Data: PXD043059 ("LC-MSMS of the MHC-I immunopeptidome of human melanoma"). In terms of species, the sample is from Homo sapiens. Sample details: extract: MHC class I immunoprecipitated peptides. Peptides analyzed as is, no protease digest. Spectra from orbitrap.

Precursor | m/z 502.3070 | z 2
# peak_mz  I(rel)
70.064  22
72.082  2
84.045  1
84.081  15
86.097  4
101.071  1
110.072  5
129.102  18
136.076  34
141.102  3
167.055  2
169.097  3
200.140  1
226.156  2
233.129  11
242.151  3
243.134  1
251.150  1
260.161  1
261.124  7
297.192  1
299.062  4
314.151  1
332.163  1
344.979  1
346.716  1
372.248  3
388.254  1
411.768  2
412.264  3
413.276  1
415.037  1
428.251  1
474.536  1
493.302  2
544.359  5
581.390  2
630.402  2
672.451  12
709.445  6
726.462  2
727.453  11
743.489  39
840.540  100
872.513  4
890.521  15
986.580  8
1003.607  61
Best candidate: YPAKRKQL (confidence 0.99)
Precursor error: +2.0 ppm
Bond coverage: 7 of 7
Protein: Tudor domain-containing protein 7 (TDRD7, Q8NHU6)
Species: Homo sapiens
Measured neutral mass: 1002.599 Da
Residues whose order the peaks leave open: none
Peak labels: imm P = 70.064 | imm Q-NH3 = 84.045 | imm K-NH3 = 84.081 | imm L/I = 86.097 | imm Q = 101.071 | imm Y = 136.076 | internal PA-CO = 141.102 | internal PA = 169.097 | internal AK = 200.140 | a(2) = 233.129 | y(2)-H2O = 242.151 | y(2)-NH3 = 243.134 | y(2) = 260.161 | b(2) = 261.124 | internal PAK = 297.192 | b(3)-H2O = 314.151 | b(3) = 332.163 | y(6)^2 = 372.248 | y(3) = 388.254 | y(7)-NH3^2 = 412.264 | parent-H2O^2 = 493.302 | y(4) = 544.359 | internal PAKRK = 581.390 | y(5) = 672.451 | internal PAKRKQ = 709.445 | y(6)-NH3 = 726.462 | y(6) = 743.489 | y(7) = 840.540 | b(7) = 872.513 | parent = 1003.607